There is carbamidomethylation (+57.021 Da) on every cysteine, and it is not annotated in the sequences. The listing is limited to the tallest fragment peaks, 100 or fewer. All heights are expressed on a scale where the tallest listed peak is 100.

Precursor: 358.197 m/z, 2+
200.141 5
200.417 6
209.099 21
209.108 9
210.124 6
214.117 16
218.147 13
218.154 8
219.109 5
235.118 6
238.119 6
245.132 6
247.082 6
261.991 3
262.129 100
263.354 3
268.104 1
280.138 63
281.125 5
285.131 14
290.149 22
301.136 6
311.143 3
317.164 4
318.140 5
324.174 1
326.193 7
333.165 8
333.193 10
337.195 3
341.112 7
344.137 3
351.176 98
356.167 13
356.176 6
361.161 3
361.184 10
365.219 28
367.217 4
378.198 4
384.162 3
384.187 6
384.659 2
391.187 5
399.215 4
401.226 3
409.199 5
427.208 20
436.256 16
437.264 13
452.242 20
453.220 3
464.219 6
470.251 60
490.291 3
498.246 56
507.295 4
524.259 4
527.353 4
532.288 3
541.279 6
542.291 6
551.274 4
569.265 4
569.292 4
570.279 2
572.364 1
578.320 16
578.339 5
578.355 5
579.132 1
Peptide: HAAAFAK
Assignment confidence: 99%
Modified residues: none
Chemical formula: C33H50N10O8
Theoretical neutral mass: 714.3813 Da
Neutral mass: 714.379 Da
Order taken from the database: none
Ions assigned: {"218.147": "y2", "365.219": "y3", "436.256": "y4", "507.295": "y5", "578.320": "y6", "280.138": "b3", "351.176": "b4", "498.246": "b5", "569.292": "b6", "200.141": "y2-H2O", "262.129": "b3-H2O", "333.165": "b4-H2O", "551.274": "b6-H2O", "470.251": "a5", "214.117": "internal-AAA", "290.149": "internal-AAF", "361.184": "internal-AAAF"}

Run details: The sample originates from Caulobacter vibrioides NA1000. Proteins were subjected to digestion with trypsin. MS instrument: timsTOF Pro.